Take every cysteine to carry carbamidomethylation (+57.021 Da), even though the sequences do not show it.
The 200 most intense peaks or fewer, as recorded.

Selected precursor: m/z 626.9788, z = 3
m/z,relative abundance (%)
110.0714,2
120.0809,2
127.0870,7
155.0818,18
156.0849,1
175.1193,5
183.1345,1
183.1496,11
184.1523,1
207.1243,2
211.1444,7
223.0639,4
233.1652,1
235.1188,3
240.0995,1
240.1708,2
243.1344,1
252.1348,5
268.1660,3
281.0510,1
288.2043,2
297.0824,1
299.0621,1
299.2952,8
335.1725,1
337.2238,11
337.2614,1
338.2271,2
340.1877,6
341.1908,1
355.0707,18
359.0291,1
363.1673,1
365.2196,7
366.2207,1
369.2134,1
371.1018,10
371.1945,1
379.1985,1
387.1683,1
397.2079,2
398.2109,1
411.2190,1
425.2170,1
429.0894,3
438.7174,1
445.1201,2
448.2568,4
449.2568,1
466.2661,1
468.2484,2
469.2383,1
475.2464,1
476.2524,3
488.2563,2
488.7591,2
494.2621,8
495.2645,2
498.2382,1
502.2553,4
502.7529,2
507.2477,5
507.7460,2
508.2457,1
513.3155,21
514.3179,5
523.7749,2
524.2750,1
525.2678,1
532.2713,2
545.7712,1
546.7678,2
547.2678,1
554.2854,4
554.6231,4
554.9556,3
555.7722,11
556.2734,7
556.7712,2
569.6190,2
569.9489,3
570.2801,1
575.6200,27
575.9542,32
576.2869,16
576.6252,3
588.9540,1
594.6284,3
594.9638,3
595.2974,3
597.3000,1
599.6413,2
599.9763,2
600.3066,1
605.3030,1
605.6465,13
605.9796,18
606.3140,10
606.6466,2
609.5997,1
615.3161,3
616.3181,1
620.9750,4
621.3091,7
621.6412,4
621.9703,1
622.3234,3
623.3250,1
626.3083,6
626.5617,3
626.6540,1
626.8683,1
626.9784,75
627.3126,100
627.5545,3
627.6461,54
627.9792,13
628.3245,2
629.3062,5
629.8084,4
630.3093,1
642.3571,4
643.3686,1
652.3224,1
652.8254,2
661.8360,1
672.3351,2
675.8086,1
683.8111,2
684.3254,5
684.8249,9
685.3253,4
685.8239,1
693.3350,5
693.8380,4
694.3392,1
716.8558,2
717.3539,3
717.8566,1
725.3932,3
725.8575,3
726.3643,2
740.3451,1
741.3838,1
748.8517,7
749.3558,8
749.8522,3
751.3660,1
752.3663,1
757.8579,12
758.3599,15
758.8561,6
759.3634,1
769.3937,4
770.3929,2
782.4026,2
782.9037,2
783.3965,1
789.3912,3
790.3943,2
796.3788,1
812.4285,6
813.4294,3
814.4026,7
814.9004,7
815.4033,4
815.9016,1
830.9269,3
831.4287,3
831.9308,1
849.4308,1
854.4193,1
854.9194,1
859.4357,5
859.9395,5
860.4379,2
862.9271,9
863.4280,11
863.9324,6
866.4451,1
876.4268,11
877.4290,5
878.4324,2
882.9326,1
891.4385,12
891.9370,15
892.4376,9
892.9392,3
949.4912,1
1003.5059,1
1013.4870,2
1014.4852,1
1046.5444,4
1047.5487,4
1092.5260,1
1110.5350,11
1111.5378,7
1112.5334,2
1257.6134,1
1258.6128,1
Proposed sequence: PGPLEQFPHSM[Oxidation]EPQLR
Chance of being right: 99%
PTMs: oxidation on M11 | Elemental formula: C83H127N23O25S | Matched intensity: 87% | Backbone bonds with an ion: 14 of 15 | Residues whose order the peaks leave open: P13-Q14
Fragment assignments:
- y1, 175.1193
- y2, 288.2043
- y4, 513.3155
- y5, 642.3571
- y6, 789.3912
- y7, 876.4268
- y7^2+, 438.7174
- y8, 1013.4870
- y8^2+, 507.2477
- y9, 1110.5350
- y9^2+, 555.7722
- y10, 1257.6134
- y10^2+, 629.3062
- y11^2+, 693.3350
- y12^2+, 757.8579
- y13^2+, 814.4026
- y14^2+, 862.9271
- y14^3+, 575.6200
- y15^2+, 891.4385
- y15^3+, 594.6284
- b2, 155.0818
- b3, 252.1348
- b4, 365.2196
- b5, 494.2621
- b6, 622.3234
- b7, 769.3937
- b8, 866.4451
- b9, 1003.5059
- b9^2+, 502.2553
- b10^2+, 545.7712
- b12^2+, 683.8111
- y6-CH4SO, 725.3932
- y7-CH4SO, 812.4285
- y8-CH4SO, 949.4912
- y8-CH4SO^2+, 475.2464
- y8-H2O^2+, 498.2382
- y9-CH4SO, 1046.5444
- y9-H2O, 1092.5260
- y9-CH4SO^2+, 523.7749
- y9-H2O^2+, 546.7678
- y11-H2O^2+, 684.3254
- y11-NH3^2+, 684.8249
- y12-CH4SO^2+, 725.8575
- y12-H2O^2+, 748.8517
- y13-CH4SO^2+, 782.4026
- y14-CH4SO^2+, 830.9269
- y14-NH3^2+, 854.4193
- y15-CH4SO^2+, 859.4357
- y15-NH3^2+, 882.9326
- b5-H2O, 476.2524
- a2, 127.0870
- a4, 337.2238
- a5, 466.2661
- parent-CH4SO^3+, 605.6465
- parent-H2O^3+, 620.9750
- parent-NH3^3+, 621.3091
- parent^3+, 626.9784
- internal PL-CO, 183.1496
- internal PH-CO, 207.1243
- internal PL, 211.1444
- internal PH, 235.1188
- internal LE, 243.1344
- internal GPL, 268.1660
- internal PLE, 340.1877
- internal LEQ, 371.1945
- internal GPLE, 397.2079
- internal PLEQ, 468.2484
- internal PLEQF, 615.3161
- imm(H), 110.0714
- imm(F), 120.0809
- b2 iso1, 156.0849
- internal PL-CO iso1, 184.1523
- a4 iso1, 338.2271
- internal PLE iso1, 341.1908
- b4 iso1, 366.2207
- internal GPLE iso1, 398.2109
- b5 iso1, 495.2645
- b9^2+ iso1, 502.7529
- y8^2+ iso1, 507.7460
- y8^2+ iso2, 508.2457
- y4 iso1, 514.3179
- y9-CH4SO^2+ iso1, 524.2750
- y9-H2O^2+ iso1, 547.2678
- y9^2+ iso1, 556.2734
- y9^2+ iso2, 556.7712
- y14^3+ iso1, 575.9542
- y14^3+ iso2, 576.2869
- y14^3+ iso3, 576.6252
- y15^3+ iso1, 594.9638
- y15^3+ iso2, 595.2974
- parent-CH4SO^3+ iso1, 605.9796
- parent-CH4SO^3+ iso2, 606.3140
- parent-CH4SO^3+ iso3, 606.6466
- internal PLEQF iso1, 616.3181
- parent-NH3^3+ iso1, 621.6412
- parent-NH3^3+ iso2, 621.9703
- b6 iso1, 623.3250
- parent^3+ iso1, 627.3126
- parent^3+ iso2, 627.6461
- parent^3+ iso3, 627.9792
- y10^2+ iso1, 629.8084
- y10^2+ iso2, 630.3093
- y11-NH3^2+ iso1, 685.3253
- y11-NH3^2+ iso2, 685.8239
- y11^2+ iso1, 693.8380
- y11^2+ iso2, 694.3392
- y12-CH4SO^2+ iso1, 726.3643
- y12-H2O^2+ iso1, 749.3558
- y12-H2O^2+ iso2, 749.8522
- y12^2+ iso1, 758.3599
- y12^2+ iso2, 758.8561
- y12^2+ iso3, 759.3634
- b7 iso1, 770.3929
- y13-CH4SO^2+ iso1, 782.9037
- y6 iso1, 790.3943
- y7-CH4SO iso1, 813.4294
- y13^2+ iso1, 814.9004
- y13^2+ iso2, 815.4033
- y13^2+ iso3, 815.9016
- y14-CH4SO^2+ iso1, 831.4287
- y14-CH4SO^2+ iso2, 831.9308
- y14-NH3^2+ iso1, 854.9194
- y15-CH4SO^2+ iso1, 859.9395
- y15-CH4SO^2+ iso2, 860.4379
- y14^2+ iso1, 863.4280
- y14^2+ iso2, 863.9324
- y7 iso1, 877.4290
- y7 iso2, 878.4324
- y15^2+ iso1, 891.9370
- y15^2+ iso2, 892.4376
- y15^2+ iso3, 892.9392
- y8 iso1, 1014.4852
- y9-CH4SO iso1, 1047.5487
- y9 iso1, 1111.5378
- y9 iso2, 1112.5334
- y10 iso1, 1258.6128

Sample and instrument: Species: Homo sapiens. The experiment used HCD for fragmentation.